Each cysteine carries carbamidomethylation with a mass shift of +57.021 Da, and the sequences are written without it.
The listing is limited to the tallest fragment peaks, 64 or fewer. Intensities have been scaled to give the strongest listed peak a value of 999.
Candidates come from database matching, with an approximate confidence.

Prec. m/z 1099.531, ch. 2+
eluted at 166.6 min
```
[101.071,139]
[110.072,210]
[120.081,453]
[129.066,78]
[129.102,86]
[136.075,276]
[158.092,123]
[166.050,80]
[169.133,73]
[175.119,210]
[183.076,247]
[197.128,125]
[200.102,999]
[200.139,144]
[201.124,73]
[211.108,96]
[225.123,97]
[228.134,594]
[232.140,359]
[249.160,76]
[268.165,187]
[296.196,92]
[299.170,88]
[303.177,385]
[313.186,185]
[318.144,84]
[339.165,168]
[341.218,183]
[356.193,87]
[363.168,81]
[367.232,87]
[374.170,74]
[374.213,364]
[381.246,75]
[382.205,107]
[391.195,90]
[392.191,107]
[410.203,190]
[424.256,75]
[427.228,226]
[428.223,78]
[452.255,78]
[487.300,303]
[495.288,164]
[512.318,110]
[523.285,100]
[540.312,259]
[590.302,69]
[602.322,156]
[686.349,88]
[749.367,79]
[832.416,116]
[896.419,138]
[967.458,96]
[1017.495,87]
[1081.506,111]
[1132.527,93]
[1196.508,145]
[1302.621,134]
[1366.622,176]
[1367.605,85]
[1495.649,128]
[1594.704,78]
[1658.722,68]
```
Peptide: AQLNLYEGLDNAFM[Oxidation]DLAAGR - near certain, 99%
Matched intensity: 71%
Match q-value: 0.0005
Marked peaks:
```
[101.071,139] (imm. Q)
[110.072,210] (?)
[120.081,453] (imm. F)
[129.066,78] (internal AG)
[129.102,86] (?)
[136.075,276] (imm. Y)
[158.092,123] (y1-NH3)
[166.050,80] (?)
[169.133,73] (?)
[175.119,210] (y1)
[183.076,247] (b2-NH3)
[197.128,125] (?)
[200.102,999] (b2)
[200.139,144] (internal LN-CO)
[201.124,73] (?)
[211.108,96] (?)
[225.123,97] (?)
[228.134,594] (internal LN)
[232.140,359] (y2)
[249.160,76] (?)
[268.165,187] (?)
[296.196,92] (?)
[299.170,88] (?)
[303.177,385] (y3)
[313.186,185] (b3)
[318.144,84] (?)
[339.165,168] (?)
[341.218,183] (internal LNL)
[356.193,87] (internal QLN)
[363.168,81] (?)
[367.232,87] (?)
[374.170,74] (?)
[374.213,364] (y4)
[381.246,75] (?)
[382.205,107] (?)
[391.195,90] (internal NLY)
[392.191,107] (?)
[410.203,190] (b4-NH3)
[424.256,75] (?)
[427.228,226] (b4)
[428.223,78] (?)
[452.255,78] (?)
[487.300,303] (y5)
[495.288,164] (?)
[512.318,110] (a5)
[523.285,100] (b5-NH3)
[540.312,259] (b5)
[590.302,69] (?)
[602.322,156] (y6)
[686.349,88] (b6-NH3)
[749.367,79] (y7)
[832.416,116] (b7)
[896.419,138] (y8)
[967.458,96] (y9)
[1017.495,87] (?)
[1081.506,111] (y10)
[1132.527,93] (y11-CH4SO)
[1196.508,145] (?)
[1302.621,134] (b12)
[1366.622,176] (y13)
[1367.605,85] (?)
[1495.649,128] (?)
[1594.704,78] (?)
[1658.722,68] (y15)
```

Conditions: Cleaved with trypsin. Fragmentation: HCD; instrument: Q Exactive.